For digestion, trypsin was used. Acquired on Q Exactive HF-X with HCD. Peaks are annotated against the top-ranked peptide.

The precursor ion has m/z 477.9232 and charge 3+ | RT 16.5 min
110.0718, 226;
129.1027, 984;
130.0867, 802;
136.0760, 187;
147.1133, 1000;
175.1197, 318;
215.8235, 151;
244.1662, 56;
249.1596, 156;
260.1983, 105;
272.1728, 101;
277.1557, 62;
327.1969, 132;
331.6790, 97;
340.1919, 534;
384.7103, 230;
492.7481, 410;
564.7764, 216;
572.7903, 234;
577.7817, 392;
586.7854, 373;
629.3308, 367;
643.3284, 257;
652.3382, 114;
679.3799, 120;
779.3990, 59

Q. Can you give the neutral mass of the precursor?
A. Take the m/z, subtract 1.00728, multiply what remains by 3, and you get 1430.748 Da.

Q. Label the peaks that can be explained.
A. 147.1133 = y1 | 129.1027 = y1-H2O | 130.0867 = y1-NH3 | 492.7481 = b8^2 | 577.7817 = b10-H2O^2 | 586.7854 = b10^2 | 643.3284 = b11^2 | 384.7103 = b6^2 | 327.1969 = b5^2 | 652.3382 = y11^2 | 260.1983 = y2

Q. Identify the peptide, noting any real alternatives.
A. KRPRDDTDSTLK (99%)

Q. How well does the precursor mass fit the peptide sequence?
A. Error 0.0 ppm vs. calculated m/z 477.9232.

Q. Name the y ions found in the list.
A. y1, y2 and y11.

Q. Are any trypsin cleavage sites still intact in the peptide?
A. Count: 2. Location: after K1 and R4.